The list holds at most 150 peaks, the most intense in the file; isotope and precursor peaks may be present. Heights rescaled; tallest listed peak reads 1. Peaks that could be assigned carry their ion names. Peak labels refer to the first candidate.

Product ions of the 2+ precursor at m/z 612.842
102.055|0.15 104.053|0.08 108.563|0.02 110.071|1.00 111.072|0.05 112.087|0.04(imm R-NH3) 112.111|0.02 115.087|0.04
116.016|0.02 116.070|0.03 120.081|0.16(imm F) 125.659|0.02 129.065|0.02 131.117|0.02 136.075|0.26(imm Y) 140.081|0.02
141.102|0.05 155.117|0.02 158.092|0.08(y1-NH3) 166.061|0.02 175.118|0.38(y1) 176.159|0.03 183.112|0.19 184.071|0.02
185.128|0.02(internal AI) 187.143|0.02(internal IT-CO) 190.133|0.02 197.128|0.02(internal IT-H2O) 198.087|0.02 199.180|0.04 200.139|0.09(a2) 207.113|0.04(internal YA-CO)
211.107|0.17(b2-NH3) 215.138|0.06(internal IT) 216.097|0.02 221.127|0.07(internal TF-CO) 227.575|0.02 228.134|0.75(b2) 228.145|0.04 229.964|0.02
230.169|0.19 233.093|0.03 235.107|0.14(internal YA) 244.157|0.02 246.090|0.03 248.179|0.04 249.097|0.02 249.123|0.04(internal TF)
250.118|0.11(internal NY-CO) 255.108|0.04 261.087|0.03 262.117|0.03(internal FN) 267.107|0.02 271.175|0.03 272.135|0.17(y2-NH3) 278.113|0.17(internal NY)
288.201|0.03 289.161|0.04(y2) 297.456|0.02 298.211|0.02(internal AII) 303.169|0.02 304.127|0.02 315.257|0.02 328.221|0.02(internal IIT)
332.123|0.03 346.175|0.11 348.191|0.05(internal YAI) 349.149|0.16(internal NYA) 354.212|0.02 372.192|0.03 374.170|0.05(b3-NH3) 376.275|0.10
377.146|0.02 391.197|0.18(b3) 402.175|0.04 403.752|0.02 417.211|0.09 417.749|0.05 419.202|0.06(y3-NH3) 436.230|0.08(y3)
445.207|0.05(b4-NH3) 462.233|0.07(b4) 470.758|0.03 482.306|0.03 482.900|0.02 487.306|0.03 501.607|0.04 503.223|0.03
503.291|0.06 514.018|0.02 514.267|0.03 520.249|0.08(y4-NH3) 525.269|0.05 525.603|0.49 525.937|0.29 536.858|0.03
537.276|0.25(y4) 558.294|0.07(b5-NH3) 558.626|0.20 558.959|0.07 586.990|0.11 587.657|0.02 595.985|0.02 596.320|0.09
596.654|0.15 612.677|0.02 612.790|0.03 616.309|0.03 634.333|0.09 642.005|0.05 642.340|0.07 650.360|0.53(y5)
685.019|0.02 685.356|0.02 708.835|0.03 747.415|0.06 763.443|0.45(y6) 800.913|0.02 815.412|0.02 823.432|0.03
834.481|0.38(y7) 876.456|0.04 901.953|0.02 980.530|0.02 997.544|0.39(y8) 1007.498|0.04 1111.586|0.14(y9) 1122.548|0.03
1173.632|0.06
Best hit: INYAIITFNR (confident)
Modified residues: none
Theoretical neutral mass: 1223.6663 Da
Explained intensity: 51%
Bonds covered: 9 of 9
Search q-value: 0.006
Source protein: VWFA domain-containing protein (NEMVEDRAFT_v1g207953, A7S7E3)
Position in protein: 2248-2257
Species: Nematostella vectensis
Stretches of unproven order: none

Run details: Source species: Nematostella vectensis. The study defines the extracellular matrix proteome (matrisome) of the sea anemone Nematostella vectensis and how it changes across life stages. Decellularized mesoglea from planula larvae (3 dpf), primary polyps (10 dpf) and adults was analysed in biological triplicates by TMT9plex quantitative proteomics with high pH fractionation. Sample details: material: decellularized mesoglea (extracellular matrix). Protein digestion was performed with trypsin. The measurements were made on Q Exactive.